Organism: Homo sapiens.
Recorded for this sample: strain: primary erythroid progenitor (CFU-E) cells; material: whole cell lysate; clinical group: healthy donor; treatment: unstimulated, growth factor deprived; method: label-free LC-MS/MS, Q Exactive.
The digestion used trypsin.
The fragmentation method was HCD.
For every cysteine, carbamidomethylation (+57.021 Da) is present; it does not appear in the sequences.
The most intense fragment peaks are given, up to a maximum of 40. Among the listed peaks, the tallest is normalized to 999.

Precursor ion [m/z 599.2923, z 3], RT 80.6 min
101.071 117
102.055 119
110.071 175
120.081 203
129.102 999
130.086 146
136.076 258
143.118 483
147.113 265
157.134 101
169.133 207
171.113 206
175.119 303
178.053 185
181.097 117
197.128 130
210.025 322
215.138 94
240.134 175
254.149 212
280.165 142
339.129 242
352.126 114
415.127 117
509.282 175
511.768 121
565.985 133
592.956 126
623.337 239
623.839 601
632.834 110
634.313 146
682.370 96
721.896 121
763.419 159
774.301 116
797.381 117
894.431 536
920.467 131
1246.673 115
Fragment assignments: 102.055 (a1) | 136.076 (Y immonium) | 175.119 (y1) | 415.127 (b4-H2O) | 511.768 (y9++) | 632.834 (y11++) | 634.313 (y6) | 682.370 (y12++) | 797.381 (y7) | 894.431 (y8)
Rank 1: Q[Deamidated]GDMVLEKPYSEATAR
How sure: 0.65
Alternatives: QGDMVLEKPYSEATAR at M+1 (confidence 0.25)
Deamidation and a 13C precursor both add about 1 Da.
Protein: Mitochondrial inner membrane m-AAA protease component AFG3L2 (AFG3L2, Q9Y4W6) | Position in protein: 680-695 | Protein's organism: Homo sapiens | Precursor neutral mass: 1794.855 Da